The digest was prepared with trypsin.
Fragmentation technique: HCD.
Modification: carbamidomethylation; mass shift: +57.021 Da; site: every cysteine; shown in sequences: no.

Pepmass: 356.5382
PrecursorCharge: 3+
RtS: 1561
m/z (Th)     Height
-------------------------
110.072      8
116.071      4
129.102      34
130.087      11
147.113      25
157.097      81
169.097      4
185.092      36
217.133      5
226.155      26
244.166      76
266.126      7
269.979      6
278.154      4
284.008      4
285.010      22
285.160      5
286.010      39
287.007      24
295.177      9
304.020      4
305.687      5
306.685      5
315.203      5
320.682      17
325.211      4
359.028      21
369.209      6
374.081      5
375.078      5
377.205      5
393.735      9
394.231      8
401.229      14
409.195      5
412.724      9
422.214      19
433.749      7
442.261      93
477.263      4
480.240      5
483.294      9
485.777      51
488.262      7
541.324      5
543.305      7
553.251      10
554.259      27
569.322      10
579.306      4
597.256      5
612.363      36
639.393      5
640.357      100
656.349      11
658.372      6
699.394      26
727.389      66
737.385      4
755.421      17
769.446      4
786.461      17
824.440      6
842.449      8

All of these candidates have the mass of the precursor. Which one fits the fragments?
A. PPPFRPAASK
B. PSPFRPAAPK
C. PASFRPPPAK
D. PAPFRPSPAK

It's B: PSPFRPAAPK.

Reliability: 0.99
Ion assignments: y1 = 147.113, y2 = 244.166, y3 = 315.203, y5 = 483.294, y6 = 639.393, y7 = 786.461, y7^2+ = 393.735, y8^2+ = 442.261, y8^3+ = 295.177, y9^2+ = 485.777, b2 = 185.092, b7^2+ = 377.205, b8 = 824.440, b8^2+ = 412.724, y1-18 = 129.102, y1-17 = 130.087, y2-18 = 226.155, y8-17^2+ = 433.749, y9-17^2+ = 477.263, a2 = 157.097, internal PA = 169.097, internal PFR = 401.229, internal SPFR = 488.262, internal PFRPA = 569.322, internal PFRPAA = 640.357